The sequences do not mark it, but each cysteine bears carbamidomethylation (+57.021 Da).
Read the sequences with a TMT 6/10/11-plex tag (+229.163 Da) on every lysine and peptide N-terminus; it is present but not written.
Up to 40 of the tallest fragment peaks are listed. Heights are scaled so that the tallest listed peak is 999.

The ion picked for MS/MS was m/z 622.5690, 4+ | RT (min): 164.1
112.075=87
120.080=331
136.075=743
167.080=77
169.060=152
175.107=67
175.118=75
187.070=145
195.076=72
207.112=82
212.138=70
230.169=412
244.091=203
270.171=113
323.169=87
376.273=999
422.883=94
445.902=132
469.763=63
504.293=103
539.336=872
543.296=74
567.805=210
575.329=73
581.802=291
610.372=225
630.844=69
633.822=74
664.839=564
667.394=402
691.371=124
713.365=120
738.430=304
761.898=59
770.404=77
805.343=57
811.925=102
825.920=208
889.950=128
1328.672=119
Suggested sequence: SQQEVM[Oxidation]SAQSDLAEQAYK
Match confidence: 80%
Annotated peaks:
112.075=87 = ?
120.080=331 = ?
136.075=743 = imm Y
167.080=77 = ?
169.060=152 = ?
175.107=67 = ?
175.118=75 = ?
187.070=145 = ?
195.076=72 = ?
207.112=82 = ?
212.138=70 = ?
230.169=412 = tag ion
244.091=203 = ?
270.171=113 = y2^2
323.169=87 = ?
376.273=999 = y1
422.883=94 = ?
445.902=132 = ?
469.763=63 = y6^2
504.293=103 = ?
539.336=872 = y2
543.296=74 = ?
567.805=210 = ?
575.329=73 = ?
581.802=291 = ?
610.372=225 = y3
630.844=69 = ?
633.822=74 = ?
664.839=564 = ?
667.394=402 = ?
691.371=124 = ?
713.365=120 = ?
738.430=304 = y4
761.898=59 = ?
770.404=77 = ?
805.343=57 = ?
811.925=102 = ?
825.920=208 = ?
889.950=128 = ?
1328.672=119 = ?

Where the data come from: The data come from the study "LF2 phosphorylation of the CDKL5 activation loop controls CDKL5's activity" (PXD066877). Organism(s): Chlamydomonas reinhardtii. Sample details: method: TMT 6-plex, Q Exactive Plus. The sample was digested using trypsin. Spectra were acquired by HCD fragmentation.